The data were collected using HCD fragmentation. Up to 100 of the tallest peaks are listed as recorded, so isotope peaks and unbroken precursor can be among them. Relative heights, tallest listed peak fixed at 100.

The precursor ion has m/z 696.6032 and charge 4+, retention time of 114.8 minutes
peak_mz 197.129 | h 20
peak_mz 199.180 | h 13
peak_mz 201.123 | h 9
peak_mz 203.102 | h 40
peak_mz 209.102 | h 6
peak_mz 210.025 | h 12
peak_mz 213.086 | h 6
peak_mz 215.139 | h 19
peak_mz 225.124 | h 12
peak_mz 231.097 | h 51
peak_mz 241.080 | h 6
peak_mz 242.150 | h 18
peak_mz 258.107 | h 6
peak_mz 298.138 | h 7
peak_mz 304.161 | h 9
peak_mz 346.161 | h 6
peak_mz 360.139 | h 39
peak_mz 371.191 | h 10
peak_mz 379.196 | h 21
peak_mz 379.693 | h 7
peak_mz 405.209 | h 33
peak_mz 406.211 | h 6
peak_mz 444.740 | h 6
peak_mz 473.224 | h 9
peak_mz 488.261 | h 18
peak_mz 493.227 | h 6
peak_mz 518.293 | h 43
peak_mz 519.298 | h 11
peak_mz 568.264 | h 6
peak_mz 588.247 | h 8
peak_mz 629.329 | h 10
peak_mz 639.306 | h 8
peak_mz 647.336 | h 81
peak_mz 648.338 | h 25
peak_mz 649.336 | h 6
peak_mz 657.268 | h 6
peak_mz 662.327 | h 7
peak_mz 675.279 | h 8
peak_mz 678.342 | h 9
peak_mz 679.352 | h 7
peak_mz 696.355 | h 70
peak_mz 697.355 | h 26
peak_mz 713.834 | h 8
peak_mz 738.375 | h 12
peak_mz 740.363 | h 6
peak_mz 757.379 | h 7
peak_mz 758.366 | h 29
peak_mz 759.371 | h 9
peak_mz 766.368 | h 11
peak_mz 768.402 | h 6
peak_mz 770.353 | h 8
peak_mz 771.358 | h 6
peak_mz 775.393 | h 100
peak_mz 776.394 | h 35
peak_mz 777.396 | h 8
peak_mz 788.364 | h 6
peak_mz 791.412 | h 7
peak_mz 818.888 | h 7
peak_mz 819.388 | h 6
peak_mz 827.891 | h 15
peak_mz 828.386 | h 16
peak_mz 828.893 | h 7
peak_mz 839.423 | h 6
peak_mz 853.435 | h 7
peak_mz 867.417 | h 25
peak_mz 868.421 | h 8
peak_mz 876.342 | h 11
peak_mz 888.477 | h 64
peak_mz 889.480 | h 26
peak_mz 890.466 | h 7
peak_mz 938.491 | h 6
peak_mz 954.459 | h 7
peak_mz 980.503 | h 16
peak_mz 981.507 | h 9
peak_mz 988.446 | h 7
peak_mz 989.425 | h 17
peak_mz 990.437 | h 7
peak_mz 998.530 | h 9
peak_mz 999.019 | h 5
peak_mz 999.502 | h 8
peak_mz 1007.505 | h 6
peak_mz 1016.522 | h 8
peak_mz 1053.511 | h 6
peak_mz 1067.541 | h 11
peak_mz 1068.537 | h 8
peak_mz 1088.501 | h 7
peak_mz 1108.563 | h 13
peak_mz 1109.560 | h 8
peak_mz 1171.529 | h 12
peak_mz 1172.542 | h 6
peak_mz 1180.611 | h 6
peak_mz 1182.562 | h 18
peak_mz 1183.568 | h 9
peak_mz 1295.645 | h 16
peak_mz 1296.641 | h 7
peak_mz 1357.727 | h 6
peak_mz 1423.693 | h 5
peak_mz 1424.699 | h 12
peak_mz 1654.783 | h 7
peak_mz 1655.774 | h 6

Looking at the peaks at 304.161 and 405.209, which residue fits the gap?
The two peaks differ by 101.048; this matches threonine (T), residue mass 101.048.

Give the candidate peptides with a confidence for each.
TEELDSITSELHAVEIQIQELTER
Confidence: high

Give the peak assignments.
197.129 -> internal-IT-H2O | 201.123 -> internal-SI | 203.102 -> a2 | 209.102 -> internal-HA | 213.086 -> b2-H2O | 215.139 -> internal-IT | 231.097 -> b2 | 242.150 -> internal-IQ | 258.107 -> internal-QE | 304.161 -> y2 | 360.139 -> b3 | 371.191 -> internal-EIQ | 379.196 -> y6-H2O++ | 405.209 -> y3 | 406.211 -> y3 isotope | 444.740 -> y7++ | 473.224 -> b4 | 518.293 -> y4 | 519.298 -> y4 isotope | 588.247 -> b5 | 629.329 -> y5-H2O | 647.336 -> y5 | 648.338 -> y5 isotope | 649.336 -> y5 2nd isotope | 657.268 -> b6-H2O | 675.279 -> b6 | 713.834 -> b13++ | 757.379 -> y6-H2O | 758.366 -> y6-NH3 | 759.371 -> y6-NH3 isotope | 770.353 -> b7-H2O | 771.358 -> b7-H2O isotope | 775.393 -> y6 | 776.394 -> y6 isotope | 777.396 -> y6 2nd isotope | 788.364 -> b7 | 818.888 -> b15-H2O++ | 819.388 -> b15-H2O++ isotope | 827.891 -> b15++ | 828.386 -> b15++ isotope | 828.893 -> b15++ 2nd isotope | 888.477 -> y7 | 889.480 -> y7 isotope | 998.530 -> y17++ | 999.502 -> y8-NH3 | 1016.522 -> y8 | 1357.727 -> y11 | 1654.783 -> b15 | 1655.774 -> b15 isotope

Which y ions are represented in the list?
y2, y3, y4, y5, y6, y7, y8, y11 and y17.